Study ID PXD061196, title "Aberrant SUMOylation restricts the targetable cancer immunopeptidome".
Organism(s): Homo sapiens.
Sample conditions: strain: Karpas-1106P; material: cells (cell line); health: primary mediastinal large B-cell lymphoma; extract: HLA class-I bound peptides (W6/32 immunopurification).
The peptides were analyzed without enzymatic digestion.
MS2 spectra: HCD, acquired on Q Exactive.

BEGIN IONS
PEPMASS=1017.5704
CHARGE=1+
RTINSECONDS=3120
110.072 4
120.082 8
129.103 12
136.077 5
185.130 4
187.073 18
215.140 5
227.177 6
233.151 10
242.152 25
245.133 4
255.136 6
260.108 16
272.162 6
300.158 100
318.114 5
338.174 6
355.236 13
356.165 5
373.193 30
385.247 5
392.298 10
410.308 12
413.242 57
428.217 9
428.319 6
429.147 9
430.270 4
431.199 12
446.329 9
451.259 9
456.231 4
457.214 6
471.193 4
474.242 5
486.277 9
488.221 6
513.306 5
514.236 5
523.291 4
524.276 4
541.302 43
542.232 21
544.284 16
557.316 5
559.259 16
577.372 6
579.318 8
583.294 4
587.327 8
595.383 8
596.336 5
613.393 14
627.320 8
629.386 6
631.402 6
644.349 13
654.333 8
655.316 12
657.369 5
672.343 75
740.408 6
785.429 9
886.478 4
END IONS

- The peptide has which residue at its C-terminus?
  Leucine or isoleucine (L/I).

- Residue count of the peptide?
  It has 9 residues.

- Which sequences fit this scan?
  DALLQMITI
Probability correct: 0.99
Alternative assignments: none

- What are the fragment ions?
  * 233.151 = y2
* 187.073 = b2
* 300.158 = b3
* 413.242 = b4
* 541.302 = b5
* 672.343 = b6
* 785.429 = b7
* 886.478 = b8
* 215.140 = y2-H2O
* 587.327 = y5-H2O
* 523.291 = b5-H2O
* 524.276 = b5-NH3
* 654.333 = b6-H2O
* 655.316 = b6-NH3
* 272.162 = a3
* 385.247 = a4
* 513.306 = a5
* 644.349 = a6
* 185.130 = int AL
* 227.177 = int LL
* 242.152 = int LQ
* 245.133 = int MI
* 260.108 = int QM
* 355.236 = int LLQ
* 373.193 = int LQM
* 474.242 = int QMIT
* 486.277 = int LLQM

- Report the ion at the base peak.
  The ion b3 accounts for m/z 300.158: the first 3 residues (DAL), charge 1+.

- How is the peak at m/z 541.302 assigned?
  The identity of the m/z 541.302 peak is b5: the first 5 residues (DALLQ), charge 1+.

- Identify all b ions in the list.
  b2, b3, b4, b5, b6, b7 and b8.

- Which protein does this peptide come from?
  Elongation factor 2 (EEF2, P13639), residues 348 to 356.